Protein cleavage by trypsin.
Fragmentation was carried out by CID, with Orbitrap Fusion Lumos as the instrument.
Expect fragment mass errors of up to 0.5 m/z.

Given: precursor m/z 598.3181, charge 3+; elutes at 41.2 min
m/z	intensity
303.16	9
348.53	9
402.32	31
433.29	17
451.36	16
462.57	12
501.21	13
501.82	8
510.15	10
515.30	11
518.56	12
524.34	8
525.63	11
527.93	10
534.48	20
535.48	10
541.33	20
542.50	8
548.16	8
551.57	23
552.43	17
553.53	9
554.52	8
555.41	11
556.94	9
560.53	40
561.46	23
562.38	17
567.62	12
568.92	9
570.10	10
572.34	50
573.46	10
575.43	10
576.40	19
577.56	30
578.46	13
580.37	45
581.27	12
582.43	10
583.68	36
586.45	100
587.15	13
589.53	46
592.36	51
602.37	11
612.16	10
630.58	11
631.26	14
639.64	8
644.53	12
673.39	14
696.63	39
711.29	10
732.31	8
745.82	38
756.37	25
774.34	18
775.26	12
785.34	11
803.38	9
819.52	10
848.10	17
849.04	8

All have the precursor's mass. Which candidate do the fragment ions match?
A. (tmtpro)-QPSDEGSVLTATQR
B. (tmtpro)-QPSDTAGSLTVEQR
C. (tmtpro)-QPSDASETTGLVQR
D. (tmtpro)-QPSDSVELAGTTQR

Select C ((tmtpro)-QPSDASETTGLVQR). Series b and y, matched ions: 4 for A, 4 for B, 9 for C and 5 for D.

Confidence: 0.99
Peak annotations: 303.16 is y2 | 402.32 is y3 | 515.30 is y4 | 572.34 is y5 | 673.39 is y6 | 433.29 is b1 | 732.31 is b4 | 803.38 is b5 | 560.53 is b8++ | 696.63 is b11++ | 745.82 is b12++ | 592.36 is prec-H2O+++ | 573.46 is y5 isotope